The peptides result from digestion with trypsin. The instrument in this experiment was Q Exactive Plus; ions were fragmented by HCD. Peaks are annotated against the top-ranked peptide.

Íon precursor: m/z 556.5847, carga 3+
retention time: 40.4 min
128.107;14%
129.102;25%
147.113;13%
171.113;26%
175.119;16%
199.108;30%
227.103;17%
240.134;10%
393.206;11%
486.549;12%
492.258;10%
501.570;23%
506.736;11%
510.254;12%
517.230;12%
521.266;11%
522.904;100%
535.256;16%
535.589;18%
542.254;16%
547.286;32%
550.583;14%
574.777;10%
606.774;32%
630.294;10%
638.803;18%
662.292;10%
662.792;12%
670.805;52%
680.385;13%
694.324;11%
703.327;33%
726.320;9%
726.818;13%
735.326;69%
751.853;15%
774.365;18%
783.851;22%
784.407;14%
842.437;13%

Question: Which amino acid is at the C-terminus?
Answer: That is arginine (R).

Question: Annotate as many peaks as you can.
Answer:
175.12 y1 +R
506.74 y7++
542.25 y8++ +A
606.77 y9++ +E
670.81 y10++ +Q
735.33 y11++ +E
783.85 y12++ +P
522.90 y12+++
199.11 b2 +TP
703.33 y5-NH3
510.25 y8-CH4SO++
574.78 y9-CH4SO++
638.80 y10-CH4SO++
662.29 y10-NH3++
726.32 y11-H2O++
726.82 y11-NH3++
751.85 y12-CH4SO++
171.11 a2
535.26 precursor-CH4SO+++
550.58 precursor-H2O+++
227.10 int. PE
535.59 precursor-CH4SO+++ 13C
662.79 y10-NH3++ 13C

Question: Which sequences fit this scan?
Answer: {"TPEQEAYENQM[+15.9949]RR": "secure"}